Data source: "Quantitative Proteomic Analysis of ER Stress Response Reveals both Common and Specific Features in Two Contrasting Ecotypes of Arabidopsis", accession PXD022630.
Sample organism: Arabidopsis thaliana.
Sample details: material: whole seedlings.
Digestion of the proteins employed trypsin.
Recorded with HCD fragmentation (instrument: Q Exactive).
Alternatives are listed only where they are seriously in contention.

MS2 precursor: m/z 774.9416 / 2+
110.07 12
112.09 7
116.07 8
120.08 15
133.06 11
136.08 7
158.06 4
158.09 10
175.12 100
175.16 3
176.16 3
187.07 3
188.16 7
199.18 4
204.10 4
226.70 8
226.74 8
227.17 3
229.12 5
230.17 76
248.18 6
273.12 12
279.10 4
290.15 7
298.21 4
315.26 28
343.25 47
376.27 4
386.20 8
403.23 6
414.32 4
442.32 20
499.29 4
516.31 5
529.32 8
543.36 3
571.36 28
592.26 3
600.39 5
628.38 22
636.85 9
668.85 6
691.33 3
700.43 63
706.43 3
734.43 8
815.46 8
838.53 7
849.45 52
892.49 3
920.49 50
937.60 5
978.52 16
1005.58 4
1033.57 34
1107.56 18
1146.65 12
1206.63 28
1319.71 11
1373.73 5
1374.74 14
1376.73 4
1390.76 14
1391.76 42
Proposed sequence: (tmt)-LVEYDALLLDR
Match confidence: 99%
Modifications: a TMT 6/10/11-plex tag on the N-terminus | Molecular formula: C68[13C]4H118N15[15N]O21 | Calculated mass: 1547.8762 Da | Intensity explained: 73% | Backbone bonds with an ion: 10 of 10 | Residues the ladder does not order: none
Marked peaks:
mz,ion
175.12,y1
290.15,y2
403.23,y3
516.31,y4
700.43,y6
815.46,y7
978.52,y8
1107.56,y9
1206.63,y10
343.25,b1
442.32,b2
571.36,b3
734.43,b4
849.45,b5
920.49,b6
1033.57,b7
1146.65,b8
158.09,y1-NH3
273.12,y2-NH3
386.20,y3-NH3
499.29,y4-NH3
315.26,a1
414.32,a2
543.36,a3
706.43,a4
892.49,a6
1005.58,a7
187.07,int(DA)
199.18,int(LL-CO)
227.17,int(LL)
229.12,int(VE)
279.10,int(YD)
298.21,int(ALL)
112.09,imm R-NH3
136.08,imm Y
230.17,whole tag